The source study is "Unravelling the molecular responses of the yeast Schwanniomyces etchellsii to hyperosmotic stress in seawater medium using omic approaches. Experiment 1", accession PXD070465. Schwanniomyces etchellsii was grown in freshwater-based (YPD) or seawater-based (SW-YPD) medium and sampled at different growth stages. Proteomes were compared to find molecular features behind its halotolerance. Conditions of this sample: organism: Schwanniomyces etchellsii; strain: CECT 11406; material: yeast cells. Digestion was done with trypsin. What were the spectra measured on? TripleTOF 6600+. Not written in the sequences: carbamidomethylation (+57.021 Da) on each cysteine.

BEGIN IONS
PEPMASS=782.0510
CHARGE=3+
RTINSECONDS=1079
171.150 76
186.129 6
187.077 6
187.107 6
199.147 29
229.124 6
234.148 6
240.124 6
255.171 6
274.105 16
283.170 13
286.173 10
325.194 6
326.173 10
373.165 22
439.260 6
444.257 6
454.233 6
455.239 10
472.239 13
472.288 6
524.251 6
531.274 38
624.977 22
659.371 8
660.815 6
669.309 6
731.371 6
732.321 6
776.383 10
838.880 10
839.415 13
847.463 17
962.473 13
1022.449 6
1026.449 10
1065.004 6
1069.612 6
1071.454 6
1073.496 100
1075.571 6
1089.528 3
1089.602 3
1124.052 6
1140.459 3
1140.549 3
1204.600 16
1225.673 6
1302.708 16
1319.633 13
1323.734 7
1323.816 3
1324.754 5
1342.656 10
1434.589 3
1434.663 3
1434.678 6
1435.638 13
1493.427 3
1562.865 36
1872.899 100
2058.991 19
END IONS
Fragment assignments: y2 (234.148), y5 (531.274), y6 (659.371), y8 (847.463), y9 (962.473), y10 (1075.571), y11 (1204.600), y12 (1319.633), y13 (1434.663), y17 (1872.899), y19 (2058.991), y20++ (1073.496), b2 (199.147), b3 (286.173), b5 (472.239), b11 (1140.549), y20-NH3++ (1065.004), b5-H2O (454.233), a2 (171.150), prec-NH3+++ (776.383), int(VS) (187.107), int(SGE) (274.105), int(EPV) (326.173), int(PVELDD) (669.309)
Plausible peptides:
  VVSGEPVELDDEIDSTKPAESK: 99%
Chemical formula: C99H162N24O41
Theoretical neutral mass: 2343.1329 Da
Precursor error: -0.8 ppm
Explained intensity: 62%